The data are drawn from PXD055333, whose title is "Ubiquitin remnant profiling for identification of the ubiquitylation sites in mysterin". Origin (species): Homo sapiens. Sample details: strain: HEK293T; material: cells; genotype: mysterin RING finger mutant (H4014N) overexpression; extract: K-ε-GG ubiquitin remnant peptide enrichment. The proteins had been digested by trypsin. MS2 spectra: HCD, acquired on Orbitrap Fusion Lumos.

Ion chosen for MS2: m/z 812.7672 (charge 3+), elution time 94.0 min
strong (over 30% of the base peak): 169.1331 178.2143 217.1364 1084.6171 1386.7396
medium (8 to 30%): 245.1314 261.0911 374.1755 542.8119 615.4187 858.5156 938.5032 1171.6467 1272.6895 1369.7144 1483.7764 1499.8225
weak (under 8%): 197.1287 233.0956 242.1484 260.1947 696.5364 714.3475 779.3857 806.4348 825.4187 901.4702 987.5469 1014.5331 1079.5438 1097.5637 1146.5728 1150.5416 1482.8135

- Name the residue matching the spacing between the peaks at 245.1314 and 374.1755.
  The residue matching the gap of 129.0441 is glutamate (E), residue mass 129.0426.

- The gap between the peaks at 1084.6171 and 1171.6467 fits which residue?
  The residue matching the gap of 87.0296 is serine (S), residue mass 87.0320.

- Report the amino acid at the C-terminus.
  Lysine (K).

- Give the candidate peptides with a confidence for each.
  1. IMEFTTTLLNTSPEGWK[GG]LLK - firm

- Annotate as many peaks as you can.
  260.1947 -> y2+, 615.4187 -> y4+, 858.5156 -> y6+, 1084.6171 -> y8+, 542.8119 -> y8++, 1171.6467 -> y9+, 1272.6895 -> y10+, 1386.7396 -> y11+, 1499.8225 -> y12+, 245.1314 -> b2+, 374.1755 -> b3+, 1369.7144 -> y11-NH3+, 1146.5728 -> b10-H2O+, 217.1364 -> a2+, 233.0956 -> internal-ME-CO, 261.0911 -> internal-ME